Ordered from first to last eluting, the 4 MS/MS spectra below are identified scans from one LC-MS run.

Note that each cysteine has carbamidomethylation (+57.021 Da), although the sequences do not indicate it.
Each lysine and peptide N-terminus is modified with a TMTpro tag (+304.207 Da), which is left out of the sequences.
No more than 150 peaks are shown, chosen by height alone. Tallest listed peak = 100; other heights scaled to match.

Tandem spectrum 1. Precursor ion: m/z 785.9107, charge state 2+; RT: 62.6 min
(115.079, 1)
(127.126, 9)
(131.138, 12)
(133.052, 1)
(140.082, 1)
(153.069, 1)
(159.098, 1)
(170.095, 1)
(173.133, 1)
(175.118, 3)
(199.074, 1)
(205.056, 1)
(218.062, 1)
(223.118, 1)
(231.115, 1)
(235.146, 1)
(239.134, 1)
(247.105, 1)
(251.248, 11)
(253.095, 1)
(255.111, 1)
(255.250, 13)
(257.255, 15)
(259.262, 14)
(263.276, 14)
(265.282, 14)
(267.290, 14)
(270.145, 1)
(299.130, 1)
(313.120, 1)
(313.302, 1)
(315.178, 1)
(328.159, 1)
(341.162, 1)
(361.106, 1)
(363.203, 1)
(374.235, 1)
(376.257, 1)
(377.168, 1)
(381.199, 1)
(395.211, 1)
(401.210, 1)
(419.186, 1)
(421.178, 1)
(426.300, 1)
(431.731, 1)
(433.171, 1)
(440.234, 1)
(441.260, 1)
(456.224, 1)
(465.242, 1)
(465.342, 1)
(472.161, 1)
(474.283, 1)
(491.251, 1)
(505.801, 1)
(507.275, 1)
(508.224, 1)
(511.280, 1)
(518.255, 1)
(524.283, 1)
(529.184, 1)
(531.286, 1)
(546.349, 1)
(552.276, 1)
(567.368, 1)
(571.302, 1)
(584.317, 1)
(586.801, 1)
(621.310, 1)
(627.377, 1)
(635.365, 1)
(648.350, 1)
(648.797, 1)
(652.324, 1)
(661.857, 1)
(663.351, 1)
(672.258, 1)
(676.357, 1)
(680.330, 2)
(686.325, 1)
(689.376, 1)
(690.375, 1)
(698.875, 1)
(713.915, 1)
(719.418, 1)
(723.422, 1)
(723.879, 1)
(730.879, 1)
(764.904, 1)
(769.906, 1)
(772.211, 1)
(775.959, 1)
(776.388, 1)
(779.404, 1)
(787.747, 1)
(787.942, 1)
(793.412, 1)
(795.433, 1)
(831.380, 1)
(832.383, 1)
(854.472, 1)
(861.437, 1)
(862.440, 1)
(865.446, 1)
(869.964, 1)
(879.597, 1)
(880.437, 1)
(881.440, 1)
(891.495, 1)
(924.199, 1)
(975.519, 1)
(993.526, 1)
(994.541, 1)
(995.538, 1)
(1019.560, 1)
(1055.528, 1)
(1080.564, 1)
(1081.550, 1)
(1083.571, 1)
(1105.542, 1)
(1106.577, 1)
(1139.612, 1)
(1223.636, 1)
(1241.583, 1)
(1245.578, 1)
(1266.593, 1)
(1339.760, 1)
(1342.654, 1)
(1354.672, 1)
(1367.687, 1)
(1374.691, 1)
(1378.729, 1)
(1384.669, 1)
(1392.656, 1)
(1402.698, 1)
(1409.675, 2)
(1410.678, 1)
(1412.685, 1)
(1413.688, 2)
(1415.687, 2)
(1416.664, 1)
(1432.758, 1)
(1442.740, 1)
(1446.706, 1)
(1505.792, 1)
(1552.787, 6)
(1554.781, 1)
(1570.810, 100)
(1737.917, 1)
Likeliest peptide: CSQISLSQSTR - fairly confident, 90%
Peak labels:
* 175.118 = y1
* 363.203 = y3
* 491.251 = y4
* 891.495 = y8
* 1019.560 = y9
* 1106.577 = y10
* 465.242 = b1
* 552.276 = b2
* 680.330 = b3
* 793.412 = b4
* 880.437 = b5
* 993.526 = b6
* 1080.564 = b7
* 381.199 = y7-NH3++
* 776.388 = b4-NH3
* 975.519 = b6-H2O
* 524.283 = a2
* 1570.810 = prec
* 127.126 = tag reporter
* 131.138 = tag reporter
* 881.440 = b5 iso1

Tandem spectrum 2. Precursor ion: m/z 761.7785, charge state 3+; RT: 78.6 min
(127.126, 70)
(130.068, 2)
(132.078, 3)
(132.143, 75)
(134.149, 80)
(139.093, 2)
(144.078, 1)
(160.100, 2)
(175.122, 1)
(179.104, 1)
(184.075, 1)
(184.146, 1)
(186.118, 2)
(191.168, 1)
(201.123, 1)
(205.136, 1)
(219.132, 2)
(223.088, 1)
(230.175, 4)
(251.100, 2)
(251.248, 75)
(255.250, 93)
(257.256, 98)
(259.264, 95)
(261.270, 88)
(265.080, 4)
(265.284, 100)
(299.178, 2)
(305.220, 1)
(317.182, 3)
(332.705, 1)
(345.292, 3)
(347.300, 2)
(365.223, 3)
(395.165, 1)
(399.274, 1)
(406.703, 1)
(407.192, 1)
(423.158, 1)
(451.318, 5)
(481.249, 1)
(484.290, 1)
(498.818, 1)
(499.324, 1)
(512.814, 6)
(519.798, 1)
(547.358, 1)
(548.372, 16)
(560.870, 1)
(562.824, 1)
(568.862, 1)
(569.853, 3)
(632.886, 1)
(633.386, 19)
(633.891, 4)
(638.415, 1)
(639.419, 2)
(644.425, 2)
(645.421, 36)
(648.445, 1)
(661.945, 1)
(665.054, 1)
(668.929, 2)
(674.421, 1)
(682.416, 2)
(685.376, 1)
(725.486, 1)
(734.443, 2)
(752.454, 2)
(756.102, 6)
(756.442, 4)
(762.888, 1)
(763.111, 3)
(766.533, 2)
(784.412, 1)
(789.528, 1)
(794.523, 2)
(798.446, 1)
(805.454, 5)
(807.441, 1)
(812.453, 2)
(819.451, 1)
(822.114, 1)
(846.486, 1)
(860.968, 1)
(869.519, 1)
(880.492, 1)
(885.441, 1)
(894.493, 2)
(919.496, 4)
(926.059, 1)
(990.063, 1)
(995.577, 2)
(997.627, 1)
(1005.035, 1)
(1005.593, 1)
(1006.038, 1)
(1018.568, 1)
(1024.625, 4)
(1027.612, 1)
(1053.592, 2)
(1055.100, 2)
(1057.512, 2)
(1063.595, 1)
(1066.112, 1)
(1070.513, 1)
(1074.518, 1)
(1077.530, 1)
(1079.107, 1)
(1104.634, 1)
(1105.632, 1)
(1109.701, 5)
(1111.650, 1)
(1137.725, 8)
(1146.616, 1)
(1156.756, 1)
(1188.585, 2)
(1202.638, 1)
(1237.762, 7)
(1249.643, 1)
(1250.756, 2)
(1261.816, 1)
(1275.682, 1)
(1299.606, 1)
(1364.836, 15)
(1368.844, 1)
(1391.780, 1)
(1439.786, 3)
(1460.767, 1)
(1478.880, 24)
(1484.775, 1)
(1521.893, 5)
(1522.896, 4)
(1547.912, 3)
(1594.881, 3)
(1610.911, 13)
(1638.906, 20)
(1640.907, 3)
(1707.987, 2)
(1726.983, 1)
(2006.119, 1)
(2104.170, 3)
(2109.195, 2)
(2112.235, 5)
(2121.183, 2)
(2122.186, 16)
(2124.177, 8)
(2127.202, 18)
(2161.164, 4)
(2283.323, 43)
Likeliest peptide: GKTEIQVNCPPK - confident, 99%
Peak labels:
* 451.318 = y1
* 548.372 = y2
* 645.421 = y3
* 805.454 = y4
* 919.496 = y5
* 1018.568 = y6
* 1146.616 = y7
* 1024.625 = b4
* 512.814 = b4++
* 633.386 = b6++
* 1364.836 = b7
* 1478.880 = b8
* 1638.906 = b9
* 766.533 = a2
* 1610.911 = a9
* 756.102 = prec-NH3+++
* 2283.323 = prec
* 127.126 = tag reporter
* 132.143 = tag reporter
* 134.149 = tag reporter
* 633.891 = b6++ iso1
* 756.442 = prec-NH3+++ iso1

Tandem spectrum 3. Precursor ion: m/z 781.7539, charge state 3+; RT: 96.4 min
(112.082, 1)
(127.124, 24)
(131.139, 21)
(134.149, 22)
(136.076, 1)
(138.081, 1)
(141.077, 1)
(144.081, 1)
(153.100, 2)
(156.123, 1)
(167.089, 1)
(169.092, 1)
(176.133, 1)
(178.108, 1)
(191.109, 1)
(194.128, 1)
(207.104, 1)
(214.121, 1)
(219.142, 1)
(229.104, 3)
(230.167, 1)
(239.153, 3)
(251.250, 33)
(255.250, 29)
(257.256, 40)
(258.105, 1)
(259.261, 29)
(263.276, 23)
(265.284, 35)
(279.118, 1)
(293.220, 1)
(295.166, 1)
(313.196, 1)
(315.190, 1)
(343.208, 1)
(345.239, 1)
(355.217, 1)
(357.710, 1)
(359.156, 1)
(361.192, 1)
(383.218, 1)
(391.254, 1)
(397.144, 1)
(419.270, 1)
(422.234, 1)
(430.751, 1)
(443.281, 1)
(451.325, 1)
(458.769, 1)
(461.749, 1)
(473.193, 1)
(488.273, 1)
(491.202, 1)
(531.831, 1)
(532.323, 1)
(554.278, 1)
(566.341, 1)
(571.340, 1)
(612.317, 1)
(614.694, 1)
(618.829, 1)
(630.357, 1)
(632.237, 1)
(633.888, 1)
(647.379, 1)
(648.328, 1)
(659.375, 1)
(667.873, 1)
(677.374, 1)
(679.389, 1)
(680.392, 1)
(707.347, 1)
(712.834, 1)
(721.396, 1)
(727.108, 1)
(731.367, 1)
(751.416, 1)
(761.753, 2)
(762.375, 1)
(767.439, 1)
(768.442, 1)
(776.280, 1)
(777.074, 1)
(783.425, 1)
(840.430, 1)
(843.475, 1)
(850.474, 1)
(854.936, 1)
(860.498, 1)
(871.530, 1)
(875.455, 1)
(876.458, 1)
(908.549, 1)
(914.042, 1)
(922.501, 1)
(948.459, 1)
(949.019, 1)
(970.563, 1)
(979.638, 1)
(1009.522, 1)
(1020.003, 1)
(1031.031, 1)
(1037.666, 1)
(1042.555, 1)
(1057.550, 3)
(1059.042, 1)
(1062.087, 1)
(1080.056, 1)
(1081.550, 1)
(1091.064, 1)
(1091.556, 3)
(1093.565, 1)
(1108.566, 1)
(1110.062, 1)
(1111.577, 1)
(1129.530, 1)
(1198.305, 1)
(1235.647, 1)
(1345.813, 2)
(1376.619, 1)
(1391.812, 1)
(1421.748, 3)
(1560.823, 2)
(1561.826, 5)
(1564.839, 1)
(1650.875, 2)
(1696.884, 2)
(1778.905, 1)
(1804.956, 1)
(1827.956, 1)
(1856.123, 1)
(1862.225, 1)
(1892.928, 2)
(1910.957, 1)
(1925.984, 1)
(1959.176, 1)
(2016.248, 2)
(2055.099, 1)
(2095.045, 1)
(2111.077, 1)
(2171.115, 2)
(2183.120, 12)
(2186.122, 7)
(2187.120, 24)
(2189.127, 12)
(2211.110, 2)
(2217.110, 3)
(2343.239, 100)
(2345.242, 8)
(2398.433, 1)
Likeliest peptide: NVEGRPMFVSPCVDK - fairly confident, 90%
Peak labels:
* 451.325 = y1
* 566.341 = y2
* 922.501 = y5
* 461.749 = y5++
* 1009.522 = y6
* 1696.884 = y12
* 860.498 = b5
* 430.751 = b5++
* 1235.647 = b8
* 667.873 = b9++
* 1421.748 = b10
* 1892.928 = b14
* 1091.556 = y7-NH3
* 840.430 = y12-NH3++
* 843.475 = b5-NH3
* 422.234 = b5-NH3++
* 2343.239 = prec
* 127.124 = tag reporter
* 131.139 = tag reporter
* 134.149 = tag reporter

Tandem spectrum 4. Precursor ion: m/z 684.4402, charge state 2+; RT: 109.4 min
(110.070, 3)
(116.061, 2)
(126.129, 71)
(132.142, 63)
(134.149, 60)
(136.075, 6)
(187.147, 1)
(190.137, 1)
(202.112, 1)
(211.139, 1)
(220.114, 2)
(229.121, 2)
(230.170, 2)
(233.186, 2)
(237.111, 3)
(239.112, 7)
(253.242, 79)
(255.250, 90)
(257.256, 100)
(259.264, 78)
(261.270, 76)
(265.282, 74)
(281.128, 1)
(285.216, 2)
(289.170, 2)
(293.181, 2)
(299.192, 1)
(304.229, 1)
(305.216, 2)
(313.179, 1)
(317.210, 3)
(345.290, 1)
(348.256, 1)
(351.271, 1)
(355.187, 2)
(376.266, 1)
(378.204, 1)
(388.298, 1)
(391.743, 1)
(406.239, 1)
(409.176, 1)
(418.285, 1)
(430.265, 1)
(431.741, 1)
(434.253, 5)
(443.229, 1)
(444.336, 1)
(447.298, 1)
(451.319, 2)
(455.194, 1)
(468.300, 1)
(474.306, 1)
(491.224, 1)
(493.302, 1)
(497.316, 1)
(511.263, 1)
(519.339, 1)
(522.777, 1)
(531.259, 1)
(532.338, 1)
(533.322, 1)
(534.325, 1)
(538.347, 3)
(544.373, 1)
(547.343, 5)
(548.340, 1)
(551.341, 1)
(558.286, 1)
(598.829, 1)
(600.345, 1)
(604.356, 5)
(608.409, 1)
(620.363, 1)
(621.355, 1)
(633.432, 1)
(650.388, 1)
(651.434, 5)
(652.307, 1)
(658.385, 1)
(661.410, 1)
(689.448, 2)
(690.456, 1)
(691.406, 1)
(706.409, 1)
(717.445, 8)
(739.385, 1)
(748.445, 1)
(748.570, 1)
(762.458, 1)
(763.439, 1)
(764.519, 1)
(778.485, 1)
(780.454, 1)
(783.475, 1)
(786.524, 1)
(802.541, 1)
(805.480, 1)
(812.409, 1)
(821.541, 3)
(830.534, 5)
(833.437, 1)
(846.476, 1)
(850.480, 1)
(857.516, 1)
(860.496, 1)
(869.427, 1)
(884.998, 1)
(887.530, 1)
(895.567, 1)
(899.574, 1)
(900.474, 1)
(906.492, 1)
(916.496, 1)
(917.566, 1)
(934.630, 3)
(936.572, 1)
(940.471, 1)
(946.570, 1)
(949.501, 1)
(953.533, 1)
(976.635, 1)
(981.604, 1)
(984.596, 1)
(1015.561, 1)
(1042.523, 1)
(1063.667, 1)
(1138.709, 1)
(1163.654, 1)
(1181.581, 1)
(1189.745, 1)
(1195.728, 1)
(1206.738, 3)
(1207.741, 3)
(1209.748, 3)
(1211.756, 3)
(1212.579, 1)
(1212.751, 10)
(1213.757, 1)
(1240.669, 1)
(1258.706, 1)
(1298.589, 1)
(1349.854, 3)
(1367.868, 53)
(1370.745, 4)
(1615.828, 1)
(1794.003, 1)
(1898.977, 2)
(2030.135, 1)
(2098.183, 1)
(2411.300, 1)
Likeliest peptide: ELGILSK - fairly confident, 90%
Peak labels:
* 451.319 = y1
* 538.347 = y2
* 651.434 = y3
* 764.519 = y4
* 821.541 = y5
* 934.630 = y6
* 434.253 = b1
* 547.343 = b2
* 604.356 = b3
* 717.445 = b4
* 830.534 = b5
* 917.566 = b6
* 633.432 = y3-H2O
* 519.339 = a2
* 689.448 = a4
* 1367.868 = prec
* 305.216 = intact tag
* 126.129 = tag reporter
* 132.142 = tag reporter
* 134.149 = tag reporter
* 690.456 = a4 iso1

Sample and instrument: Material from Cricetulus griseus was analysed. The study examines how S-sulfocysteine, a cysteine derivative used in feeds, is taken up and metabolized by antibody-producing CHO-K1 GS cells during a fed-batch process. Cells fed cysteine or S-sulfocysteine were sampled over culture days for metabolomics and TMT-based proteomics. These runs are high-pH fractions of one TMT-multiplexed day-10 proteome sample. Conditions of this sample: run type: fraction series; strain: CHO-K1 GS; material: cells; extract: tryptic peptides, high pH reversed-phase fraction; fraction: fraction 3. Cleaved with trypsin. Note that the instrument was timsTOF Pro.